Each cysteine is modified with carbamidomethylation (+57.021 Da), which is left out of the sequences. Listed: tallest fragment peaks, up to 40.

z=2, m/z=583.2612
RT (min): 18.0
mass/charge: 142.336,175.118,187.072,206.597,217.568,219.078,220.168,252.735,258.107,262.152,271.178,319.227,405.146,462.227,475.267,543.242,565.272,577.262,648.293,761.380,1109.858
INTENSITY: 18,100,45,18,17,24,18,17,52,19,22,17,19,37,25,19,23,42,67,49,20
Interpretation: ADAM[Oxidation]LADAQ[Deamidated]SR (98%)
Modified residues: oxidation on M4 and deamidation on Q9
Theoretical neutral mass: 1164.5081 Da
Precursor mass error: -0.2 ppm
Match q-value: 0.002
Protein match: Cell wall synthesis protein Wag31 (wag31, P9WMU1)
Species: Mycobacterium tuberculosis
Measured neutral mass: 1164.508 Da
Order taken from the database: A1-D2, A8-Q9
Annotated peaks: 175.118 y1; 187.072 b2; 258.107 b3; 262.152 y2; 405.146 b4; 462.227 y4; 577.262 y5; 648.293 y6; 761.380 y7

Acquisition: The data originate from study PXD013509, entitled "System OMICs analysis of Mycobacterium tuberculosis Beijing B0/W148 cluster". Sample: Mycobacterium tuberculosis. Proteogenomic and multi-omics characterisation of Mycobacterium tuberculosis strain RUS_B0, a representative of the Beijing B0/W148 cluster, compared with reference strain H37Rv. Label-free proteomics of cultured cells was combined with genome and RNA-seq data to find expression differences, correct gene start sites and identify new genes; the H37Rv proteome came from a separate dataset. Recorded for this sample: material: cells; medium: Middlebrook 7H9 with OADC; extract: whole-cell lysate, in-gel trypsin digest. The proteins underwent trypsin digestion. MS/MS acquired on Q Exactive.